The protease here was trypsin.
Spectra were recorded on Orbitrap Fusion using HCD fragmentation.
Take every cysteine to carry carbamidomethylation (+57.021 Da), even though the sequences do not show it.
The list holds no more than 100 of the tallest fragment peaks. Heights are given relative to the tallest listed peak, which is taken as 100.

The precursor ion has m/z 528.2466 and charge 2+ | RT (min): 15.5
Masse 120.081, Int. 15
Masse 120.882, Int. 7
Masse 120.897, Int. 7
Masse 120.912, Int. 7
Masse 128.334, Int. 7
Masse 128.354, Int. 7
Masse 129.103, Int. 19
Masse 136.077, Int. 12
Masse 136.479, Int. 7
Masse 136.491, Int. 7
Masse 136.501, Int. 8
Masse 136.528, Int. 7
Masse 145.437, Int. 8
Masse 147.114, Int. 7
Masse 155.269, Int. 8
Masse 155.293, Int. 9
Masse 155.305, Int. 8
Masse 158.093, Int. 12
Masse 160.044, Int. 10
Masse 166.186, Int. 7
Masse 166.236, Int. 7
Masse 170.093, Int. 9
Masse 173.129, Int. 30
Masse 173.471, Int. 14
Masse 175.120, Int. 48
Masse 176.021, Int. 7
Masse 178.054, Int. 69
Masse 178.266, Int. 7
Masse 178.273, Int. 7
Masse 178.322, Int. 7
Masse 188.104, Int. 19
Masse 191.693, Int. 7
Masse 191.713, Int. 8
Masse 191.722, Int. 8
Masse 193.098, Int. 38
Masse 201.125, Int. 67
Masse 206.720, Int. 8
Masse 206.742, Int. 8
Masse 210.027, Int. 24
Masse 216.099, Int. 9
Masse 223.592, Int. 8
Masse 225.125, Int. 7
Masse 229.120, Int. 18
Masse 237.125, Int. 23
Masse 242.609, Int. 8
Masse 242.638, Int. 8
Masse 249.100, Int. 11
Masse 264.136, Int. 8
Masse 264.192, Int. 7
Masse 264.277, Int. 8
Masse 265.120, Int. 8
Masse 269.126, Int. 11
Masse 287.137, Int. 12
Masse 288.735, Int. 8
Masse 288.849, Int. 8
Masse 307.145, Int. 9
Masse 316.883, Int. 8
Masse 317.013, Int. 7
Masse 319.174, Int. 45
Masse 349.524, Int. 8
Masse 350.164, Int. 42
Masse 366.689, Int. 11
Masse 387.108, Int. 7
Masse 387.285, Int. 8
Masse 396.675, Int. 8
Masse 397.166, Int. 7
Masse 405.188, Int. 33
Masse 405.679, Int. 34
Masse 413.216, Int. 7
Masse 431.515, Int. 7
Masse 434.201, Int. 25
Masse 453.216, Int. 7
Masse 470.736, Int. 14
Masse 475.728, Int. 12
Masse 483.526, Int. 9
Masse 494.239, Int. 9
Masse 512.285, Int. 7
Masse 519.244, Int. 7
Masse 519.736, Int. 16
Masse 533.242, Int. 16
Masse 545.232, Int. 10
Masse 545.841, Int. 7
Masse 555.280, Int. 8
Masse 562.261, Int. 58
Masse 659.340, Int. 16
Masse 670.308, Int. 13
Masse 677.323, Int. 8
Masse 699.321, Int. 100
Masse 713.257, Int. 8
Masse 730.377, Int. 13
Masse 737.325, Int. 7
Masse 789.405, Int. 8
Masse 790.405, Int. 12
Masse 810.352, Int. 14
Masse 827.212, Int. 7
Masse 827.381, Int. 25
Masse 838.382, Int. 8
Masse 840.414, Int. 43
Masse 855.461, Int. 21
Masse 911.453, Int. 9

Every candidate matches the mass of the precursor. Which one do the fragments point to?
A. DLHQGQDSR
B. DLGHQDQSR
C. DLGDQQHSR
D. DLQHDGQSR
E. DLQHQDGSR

Candidate E.

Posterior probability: 99%
Fragment annotation: y1 +R at 175.120, y3 +GS at 319.174, y4 +D at 434.201, y5 +Q at 562.261, y6 +H at 699.321, y6²⁺ at 350.164, y7 +Q at 827.381, y8²⁺ +L at 470.736, b2 +DL at 229.120, b4 +QH at 494.239, b6 +QD at 737.325, y1-NH3 at 158.093, y5-NH3 at 545.232, y7-NH3 at 810.352, y7-H2O²⁺ at 405.188, y7-NH3²⁺ at 405.679, a2 at 201.125, precursor-H2O²⁺ at 519.244, precursor-NH3²⁺ at 519.736